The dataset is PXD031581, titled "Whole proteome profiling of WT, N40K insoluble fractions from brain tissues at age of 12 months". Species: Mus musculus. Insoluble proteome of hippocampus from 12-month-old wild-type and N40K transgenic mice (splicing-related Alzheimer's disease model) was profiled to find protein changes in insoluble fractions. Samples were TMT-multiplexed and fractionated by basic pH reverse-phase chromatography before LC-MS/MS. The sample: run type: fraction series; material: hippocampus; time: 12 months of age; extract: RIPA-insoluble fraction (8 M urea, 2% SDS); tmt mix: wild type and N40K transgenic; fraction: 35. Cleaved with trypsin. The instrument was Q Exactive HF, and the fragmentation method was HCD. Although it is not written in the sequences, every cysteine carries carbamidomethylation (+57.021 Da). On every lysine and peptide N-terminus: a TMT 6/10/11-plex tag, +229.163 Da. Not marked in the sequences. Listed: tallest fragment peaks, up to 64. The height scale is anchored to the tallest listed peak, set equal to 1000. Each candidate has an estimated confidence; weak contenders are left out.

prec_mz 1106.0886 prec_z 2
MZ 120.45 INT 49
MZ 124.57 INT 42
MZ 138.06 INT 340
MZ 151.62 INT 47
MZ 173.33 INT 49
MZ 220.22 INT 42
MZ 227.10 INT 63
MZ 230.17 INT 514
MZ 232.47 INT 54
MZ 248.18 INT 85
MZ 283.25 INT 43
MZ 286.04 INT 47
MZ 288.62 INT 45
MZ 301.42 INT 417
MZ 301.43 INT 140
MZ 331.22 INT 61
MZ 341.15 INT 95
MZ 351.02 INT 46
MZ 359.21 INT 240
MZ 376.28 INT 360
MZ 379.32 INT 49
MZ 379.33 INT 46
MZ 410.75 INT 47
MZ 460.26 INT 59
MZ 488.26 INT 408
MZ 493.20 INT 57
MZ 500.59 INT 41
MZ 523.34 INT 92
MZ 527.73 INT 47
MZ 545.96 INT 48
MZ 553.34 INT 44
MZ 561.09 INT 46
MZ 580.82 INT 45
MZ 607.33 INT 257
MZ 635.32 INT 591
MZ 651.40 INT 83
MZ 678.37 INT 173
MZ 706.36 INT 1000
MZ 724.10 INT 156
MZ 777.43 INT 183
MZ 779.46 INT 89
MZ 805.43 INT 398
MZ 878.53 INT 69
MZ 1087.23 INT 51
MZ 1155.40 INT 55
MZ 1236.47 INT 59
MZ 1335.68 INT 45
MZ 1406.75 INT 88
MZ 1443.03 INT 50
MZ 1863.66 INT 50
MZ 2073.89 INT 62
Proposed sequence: EEFAVPENSTVQQFK (confidence 99%)
Molecular formula: C94[13C]8H157N21[15N]2O31
Precursor mass error: +0.1 ppm
Intensity explained: 66%
Cleavages seen: 10 of 14
Protein's organism: Mus musculus
Observed mass: 2210.163 Da
Fragment assignments:
376.28: y1 +K
523.34: y2 +F
651.40: y3 +Q
779.46: y4 +Q
878.53: y5 +V
1406.75: y10
359.21: b1 +E
488.26: b2 +E
635.32: b3 +F
706.36: b4 +A
805.43: b5 +V
331.22: a1
460.26: a2
607.33: a3
678.37: a4
777.43: a5
227.10: int. PE
341.15: int. PEN
230.17: intact tag